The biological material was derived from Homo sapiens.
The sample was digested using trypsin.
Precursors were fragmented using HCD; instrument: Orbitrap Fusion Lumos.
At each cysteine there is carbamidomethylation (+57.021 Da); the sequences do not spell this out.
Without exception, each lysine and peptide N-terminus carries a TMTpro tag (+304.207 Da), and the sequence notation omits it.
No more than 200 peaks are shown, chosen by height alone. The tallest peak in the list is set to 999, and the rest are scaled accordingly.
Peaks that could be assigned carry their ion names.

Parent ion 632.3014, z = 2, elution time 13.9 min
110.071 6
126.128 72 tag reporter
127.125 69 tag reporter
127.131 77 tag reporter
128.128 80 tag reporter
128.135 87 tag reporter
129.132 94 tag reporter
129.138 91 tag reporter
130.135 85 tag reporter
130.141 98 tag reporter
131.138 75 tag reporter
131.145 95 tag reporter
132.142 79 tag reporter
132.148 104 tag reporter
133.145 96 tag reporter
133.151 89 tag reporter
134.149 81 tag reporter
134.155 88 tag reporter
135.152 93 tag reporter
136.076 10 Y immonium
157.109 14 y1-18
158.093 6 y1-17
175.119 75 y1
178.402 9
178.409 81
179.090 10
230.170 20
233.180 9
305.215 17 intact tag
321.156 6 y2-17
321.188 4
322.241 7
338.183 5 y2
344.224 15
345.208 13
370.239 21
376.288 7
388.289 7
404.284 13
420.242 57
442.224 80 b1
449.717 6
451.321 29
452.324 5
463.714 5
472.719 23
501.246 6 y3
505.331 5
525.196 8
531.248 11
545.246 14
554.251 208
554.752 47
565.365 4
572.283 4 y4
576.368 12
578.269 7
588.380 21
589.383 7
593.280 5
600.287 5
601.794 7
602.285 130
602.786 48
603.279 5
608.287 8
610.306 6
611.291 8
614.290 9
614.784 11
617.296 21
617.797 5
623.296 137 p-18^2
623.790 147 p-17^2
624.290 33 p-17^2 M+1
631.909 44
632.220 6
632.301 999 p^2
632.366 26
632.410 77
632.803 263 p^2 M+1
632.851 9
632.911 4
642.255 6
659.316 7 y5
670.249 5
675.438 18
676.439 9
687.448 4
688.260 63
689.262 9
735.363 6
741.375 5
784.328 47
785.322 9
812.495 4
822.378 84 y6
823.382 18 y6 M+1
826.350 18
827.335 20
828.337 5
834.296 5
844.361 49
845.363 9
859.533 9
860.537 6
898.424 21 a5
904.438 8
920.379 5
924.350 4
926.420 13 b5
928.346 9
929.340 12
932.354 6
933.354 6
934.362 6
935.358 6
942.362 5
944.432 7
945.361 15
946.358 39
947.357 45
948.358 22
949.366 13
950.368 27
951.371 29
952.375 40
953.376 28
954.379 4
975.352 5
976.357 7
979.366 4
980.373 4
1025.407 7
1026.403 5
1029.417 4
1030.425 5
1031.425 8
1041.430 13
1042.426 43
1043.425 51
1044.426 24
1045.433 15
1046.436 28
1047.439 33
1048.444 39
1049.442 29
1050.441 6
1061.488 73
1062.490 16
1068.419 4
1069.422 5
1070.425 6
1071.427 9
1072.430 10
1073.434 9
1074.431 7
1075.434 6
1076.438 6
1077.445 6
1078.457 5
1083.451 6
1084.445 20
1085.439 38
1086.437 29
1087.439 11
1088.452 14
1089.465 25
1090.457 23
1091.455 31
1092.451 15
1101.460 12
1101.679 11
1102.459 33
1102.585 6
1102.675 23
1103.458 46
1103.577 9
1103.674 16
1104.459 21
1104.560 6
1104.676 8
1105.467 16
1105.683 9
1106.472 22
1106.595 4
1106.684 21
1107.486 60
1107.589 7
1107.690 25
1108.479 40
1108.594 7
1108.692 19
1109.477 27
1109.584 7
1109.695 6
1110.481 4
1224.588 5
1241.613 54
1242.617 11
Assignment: DYSAYYR + a sodium ion in place of a proton (+21.982 Da) (site open), 0.55
Precursor neutral mass: 1262.588 Da